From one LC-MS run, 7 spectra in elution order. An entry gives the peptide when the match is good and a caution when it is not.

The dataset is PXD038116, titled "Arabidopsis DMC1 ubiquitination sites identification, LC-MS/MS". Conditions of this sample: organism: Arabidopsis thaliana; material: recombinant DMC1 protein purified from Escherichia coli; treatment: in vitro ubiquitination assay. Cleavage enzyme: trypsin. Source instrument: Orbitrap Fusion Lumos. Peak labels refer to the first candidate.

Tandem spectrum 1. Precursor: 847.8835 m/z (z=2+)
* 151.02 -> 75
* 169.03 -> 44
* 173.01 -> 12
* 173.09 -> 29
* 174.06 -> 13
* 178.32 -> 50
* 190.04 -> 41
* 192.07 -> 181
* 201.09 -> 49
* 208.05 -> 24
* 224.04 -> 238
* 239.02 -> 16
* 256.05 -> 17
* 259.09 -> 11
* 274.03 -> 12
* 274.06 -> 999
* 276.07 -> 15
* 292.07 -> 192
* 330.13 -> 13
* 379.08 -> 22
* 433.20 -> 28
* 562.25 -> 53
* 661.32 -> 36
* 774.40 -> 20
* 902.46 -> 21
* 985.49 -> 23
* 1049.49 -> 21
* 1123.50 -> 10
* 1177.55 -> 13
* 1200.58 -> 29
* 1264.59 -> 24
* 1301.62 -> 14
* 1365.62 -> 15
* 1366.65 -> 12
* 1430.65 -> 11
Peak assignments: 433.20 y3, 562.25 y4, 661.32 y5, 774.40 y6, 902.46 y7, 1049.49 y8, 1177.55 y9, 1264.59 y10, 201.09 b2, 330.13 b3, 259.09 y2-H2O, 985.49 y8-CH4SO, 1200.58 y10-CH4SO, 173.09 a2
Likeliest peptide: AEETSQM(ox)QLVEREE
Confidence in the match: 90%
Modifications: oxidation on M7; Precursor mass error: +3.5 ppm; Explained intensity: 16%; Peptide ends: one end was not made by the enzyme; Order not shown by the fragments: A1-E2, R12-E14

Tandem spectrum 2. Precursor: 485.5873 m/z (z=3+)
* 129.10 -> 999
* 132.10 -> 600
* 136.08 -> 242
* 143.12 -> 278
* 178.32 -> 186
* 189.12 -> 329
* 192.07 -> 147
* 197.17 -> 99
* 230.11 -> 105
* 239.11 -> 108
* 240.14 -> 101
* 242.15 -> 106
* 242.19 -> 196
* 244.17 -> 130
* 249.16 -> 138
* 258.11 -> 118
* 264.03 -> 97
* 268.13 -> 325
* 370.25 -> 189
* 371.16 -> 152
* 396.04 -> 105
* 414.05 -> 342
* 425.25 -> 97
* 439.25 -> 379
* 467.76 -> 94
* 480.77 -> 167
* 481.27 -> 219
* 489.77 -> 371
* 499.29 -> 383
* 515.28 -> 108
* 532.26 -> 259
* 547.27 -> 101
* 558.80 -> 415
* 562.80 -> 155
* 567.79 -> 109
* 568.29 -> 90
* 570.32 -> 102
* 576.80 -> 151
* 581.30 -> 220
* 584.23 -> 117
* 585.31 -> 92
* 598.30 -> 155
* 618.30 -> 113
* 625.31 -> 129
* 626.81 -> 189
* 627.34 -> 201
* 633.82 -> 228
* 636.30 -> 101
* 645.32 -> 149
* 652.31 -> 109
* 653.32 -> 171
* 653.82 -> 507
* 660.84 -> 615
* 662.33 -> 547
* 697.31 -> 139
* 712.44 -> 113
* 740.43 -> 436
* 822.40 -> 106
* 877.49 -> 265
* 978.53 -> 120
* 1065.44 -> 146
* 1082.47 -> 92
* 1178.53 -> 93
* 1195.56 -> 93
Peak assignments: 132.10 y1, 189.12 y2, 242.19 b2, 370.25 b3, 499.29 b4, 570.32 b5, 740.43 b7, 877.49 b8, 439.25 b8^2, 978.53 b9, 489.77 b9^2, 576.80 b10^2, 633.82 b11^2, 662.33 b12^2, 697.31 y6-H2O, 1195.56 y11-H2O, 480.77 b9-H2O^2, 567.79 b10-H2O^2, 568.29 b10-NH3^2, 625.31 b11-NH3^2, 653.32 b12-H2O^2, 653.82 b12-NH3^2, 712.44 a7, 230.11 internal-QE-CO, 239.11 internal-HT, 242.15 internal-LQ, 258.11 internal-QE
Likeliest peptide: KLQEAGIHTC(pam)NGL
Confidence in the match: 99%
Modifications: propionamide on C10; Precursor mass error: +3.7 ppm; Explained intensity: 46%; Peptide ends: one end was not made by the enzyme; Order not shown by the fragments: K1-L2, G6-I7

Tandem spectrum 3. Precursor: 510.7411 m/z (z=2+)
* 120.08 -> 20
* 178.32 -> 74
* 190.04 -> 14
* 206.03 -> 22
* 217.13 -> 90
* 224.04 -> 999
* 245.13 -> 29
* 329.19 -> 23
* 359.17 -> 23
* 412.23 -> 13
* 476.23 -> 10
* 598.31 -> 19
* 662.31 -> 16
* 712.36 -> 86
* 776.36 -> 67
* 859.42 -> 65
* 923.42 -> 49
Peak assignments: 329.19 y3, 476.23 y4, 662.31 y5, 776.36 y6, 923.42 y7, 245.13 b2, 359.17 b3, 412.23 y4-CH4SO, 598.31 y5-CH4SO, 712.36 y6-CH4SO, 859.42 y7-CH4SO, 217.13 a2, 120.08 F immonium
Likeliest peptide: PFNWM(ox)GPR
Confidence in the match: 99%
Modifications: oxidation on M5; Precursor mass error: +2.9 ppm; Explained intensity: 32%; Peptide ends: one end was not made by the enzyme; Order not shown by the fragments: G6-R8

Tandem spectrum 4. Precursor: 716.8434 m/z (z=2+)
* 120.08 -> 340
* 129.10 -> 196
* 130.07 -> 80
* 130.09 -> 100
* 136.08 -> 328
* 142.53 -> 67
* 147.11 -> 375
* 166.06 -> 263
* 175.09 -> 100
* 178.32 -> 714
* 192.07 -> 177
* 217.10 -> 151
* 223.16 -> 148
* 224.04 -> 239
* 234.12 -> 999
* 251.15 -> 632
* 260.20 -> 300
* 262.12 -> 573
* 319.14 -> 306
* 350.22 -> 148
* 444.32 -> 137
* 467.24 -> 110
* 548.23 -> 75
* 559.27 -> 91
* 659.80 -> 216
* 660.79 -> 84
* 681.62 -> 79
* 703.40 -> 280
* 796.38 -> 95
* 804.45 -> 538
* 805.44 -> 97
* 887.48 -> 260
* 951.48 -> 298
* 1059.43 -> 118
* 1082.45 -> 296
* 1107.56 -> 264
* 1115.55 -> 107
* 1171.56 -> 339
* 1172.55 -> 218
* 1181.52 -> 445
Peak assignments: 147.11 y1, 260.20 y2, 444.32 y4, 703.40 y7, 804.45 y8, 951.48 y9, 1171.56 y11, 262.12 b2, 319.14 b3, 129.10 y1-H2O, 130.09 y1-NH3, 887.48 y9-CH4SO, 467.24 y9-H2O^2, 1107.56 y11-CH4SO, 234.12 a2, 120.08 F immonium, 136.08 Y immonium
Likeliest peptide: NFGYM(ox)TGSDALIK
Confidence in the match: 99%
Modifications: oxidation on M5; Precursor mass error: +1.3 ppm; Explained intensity: 55%; Peptide ends: one end was not made by the enzyme; Order not shown by the fragments: N1-F2, G7-D9, A10-L11

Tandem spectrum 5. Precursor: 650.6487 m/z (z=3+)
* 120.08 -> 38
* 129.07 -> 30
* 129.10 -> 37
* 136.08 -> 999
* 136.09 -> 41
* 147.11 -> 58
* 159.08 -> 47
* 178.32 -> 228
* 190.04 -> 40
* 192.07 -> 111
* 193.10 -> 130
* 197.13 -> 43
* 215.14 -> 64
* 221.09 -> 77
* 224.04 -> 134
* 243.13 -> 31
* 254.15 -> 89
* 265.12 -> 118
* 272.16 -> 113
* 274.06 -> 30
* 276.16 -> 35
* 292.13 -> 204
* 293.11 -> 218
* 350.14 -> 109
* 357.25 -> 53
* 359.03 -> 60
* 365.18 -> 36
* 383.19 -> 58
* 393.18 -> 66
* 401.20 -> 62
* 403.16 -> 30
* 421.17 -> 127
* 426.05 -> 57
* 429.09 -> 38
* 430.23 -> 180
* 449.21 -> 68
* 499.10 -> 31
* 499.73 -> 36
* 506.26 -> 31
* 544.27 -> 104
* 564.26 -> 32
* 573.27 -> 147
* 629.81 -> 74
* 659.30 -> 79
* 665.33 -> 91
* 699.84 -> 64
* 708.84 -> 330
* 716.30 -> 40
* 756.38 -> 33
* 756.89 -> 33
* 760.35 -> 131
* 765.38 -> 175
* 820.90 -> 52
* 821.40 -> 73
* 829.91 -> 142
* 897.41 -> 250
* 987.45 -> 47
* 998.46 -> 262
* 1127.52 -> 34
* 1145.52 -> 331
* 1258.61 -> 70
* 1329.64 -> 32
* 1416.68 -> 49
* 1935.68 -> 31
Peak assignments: 147.11 y1, 276.16 y2, 430.23 y4, 544.27 y5, 659.30 y6, 760.35 y7, 897.41 y8, 449.21 y8^2, 998.46 y9, 499.73 y9^2, 1145.52 y10, 573.27 y10^2, 1258.61 y11, 629.81 y11^2, 1329.64 y12, 665.33 y12^2, 1416.68 y13, 708.84 y13^2, 765.38 y14^2, 829.91 y15^2, 129.07 b2, 292.13 b3, 421.17 b4, 129.10 y1-H2O, 1127.52 y10-H2O, 564.26 y10-H2O^2, 699.84 y13-H2O^2, 756.38 y14-H2O^2, 820.90 y15-H2O^2, 821.40 y15-NH3^2, 403.16 b4-H2O, 393.18 a4, 159.08 internal-SA, 193.10 internal-GY-CO, 215.14 internal-EI-CO, 221.09 internal-GY, 243.13 internal-EI, 254.15 internal-ISA-H2O, 265.12 internal-YE-CO, 272.16 internal-ISA, 293.11 internal-YE, 350.14 internal-GYE, 401.20 internal-EISA, 120.08 F immonium, 136.08 Y immonium, 756.89 y14-H2O^2+i
Likeliest peptide: AGYEISAIFTHTDNPGEK
Confidence in the match: 99%
Modifications: none; Precursor mass error: +3.9 ppm; Explained intensity: 83%; Peptide ends: one end was not made by the enzyme; Order not shown by the fragments: A1-G2, P15-G16

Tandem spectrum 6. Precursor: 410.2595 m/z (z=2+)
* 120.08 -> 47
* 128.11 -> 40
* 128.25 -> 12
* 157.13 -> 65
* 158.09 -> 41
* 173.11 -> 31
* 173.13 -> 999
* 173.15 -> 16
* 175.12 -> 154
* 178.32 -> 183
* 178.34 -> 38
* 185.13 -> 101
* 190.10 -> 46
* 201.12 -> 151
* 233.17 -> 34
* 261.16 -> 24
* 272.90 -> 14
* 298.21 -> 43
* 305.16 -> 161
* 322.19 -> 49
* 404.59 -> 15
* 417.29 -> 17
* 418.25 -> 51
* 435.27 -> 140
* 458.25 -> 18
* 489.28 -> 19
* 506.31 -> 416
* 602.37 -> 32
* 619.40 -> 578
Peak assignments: 175.12 y1, 322.19 y2, 435.27 y3, 506.31 y4, 619.40 y5, 201.12 b2, 158.09 y1-NH3, 305.16 y2-NH3, 418.25 y3-NH3, 489.28 y4-NH3, 602.37 y5-NH3, 173.13 a2, 157.13 internal-IA-CO, 185.13 internal-IA, 233.17 internal-LF-CO, 261.16 internal-LF, 298.21 internal-IIA, 120.08 F immonium
Likeliest peptide: SIIALFR
Confidence in the match: 99%
Modifications: none; Precursor mass error: +3.7 ppm; Explained intensity: 88%; Peptide ends: one end was not made by the enzyme; Order not shown by the fragments: S1-I2

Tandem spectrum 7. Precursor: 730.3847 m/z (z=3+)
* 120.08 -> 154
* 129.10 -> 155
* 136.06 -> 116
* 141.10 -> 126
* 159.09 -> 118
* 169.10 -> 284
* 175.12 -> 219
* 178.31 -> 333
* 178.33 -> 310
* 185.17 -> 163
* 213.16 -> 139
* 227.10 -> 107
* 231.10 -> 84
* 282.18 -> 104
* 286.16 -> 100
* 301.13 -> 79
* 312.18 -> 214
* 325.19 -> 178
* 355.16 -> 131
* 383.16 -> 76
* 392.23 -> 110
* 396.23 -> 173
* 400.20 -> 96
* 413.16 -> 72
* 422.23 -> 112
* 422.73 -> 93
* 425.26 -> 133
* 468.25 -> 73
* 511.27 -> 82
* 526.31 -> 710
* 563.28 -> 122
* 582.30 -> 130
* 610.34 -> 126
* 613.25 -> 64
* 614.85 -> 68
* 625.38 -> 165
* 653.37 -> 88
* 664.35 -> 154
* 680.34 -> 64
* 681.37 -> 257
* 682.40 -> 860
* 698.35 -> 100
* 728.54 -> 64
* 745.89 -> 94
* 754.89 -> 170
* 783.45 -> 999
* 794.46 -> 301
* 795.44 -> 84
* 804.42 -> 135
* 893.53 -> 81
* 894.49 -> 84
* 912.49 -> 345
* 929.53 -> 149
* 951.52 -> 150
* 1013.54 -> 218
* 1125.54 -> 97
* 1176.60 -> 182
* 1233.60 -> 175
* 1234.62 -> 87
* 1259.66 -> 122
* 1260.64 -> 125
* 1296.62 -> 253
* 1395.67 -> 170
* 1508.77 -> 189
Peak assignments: 175.12 y1, 312.18 y2, 425.26 y3, 526.31 y4, 625.38 y5, 682.40 y6, 783.45 y7, 392.23 y7^2, 912.49 y8, 1013.54 y9, 1296.62 y12, 1395.67 y13, 698.35 y13^2, 1508.77 y14, 754.89 y14^2, 804.42 y15^2, 169.10 b2, 282.18 b3, 396.23 b4, 582.30 b5, 681.37 b6, 794.46 b7, 893.53 b8, 1176.60 b11, 894.49 y8-H2O, 1125.54 y10-NH3, 563.28 y10-NH3^2, 745.89 y14-H2O^2, 664.35 b6-NH3, 1259.66 b12-H2O, 1260.64 b12-NH3, 141.10 a2, 653.37 a6, 185.17 internal-VL-CO, 213.16 internal-VL, 231.10 internal-ET, 286.16 internal-WV, 301.13 internal-NW, 325.19 internal-PLN, 383.16 internal-VN(-nh3)GE, 400.20 internal-NWV, 511.27 internal-PLNW, 159.09 W immonium
Likeliest peptide: APLNWVLVN(-nh3)GETETGVTLHR
Confidence in the match: 65%
Runners-up: anything else (confidence 35%)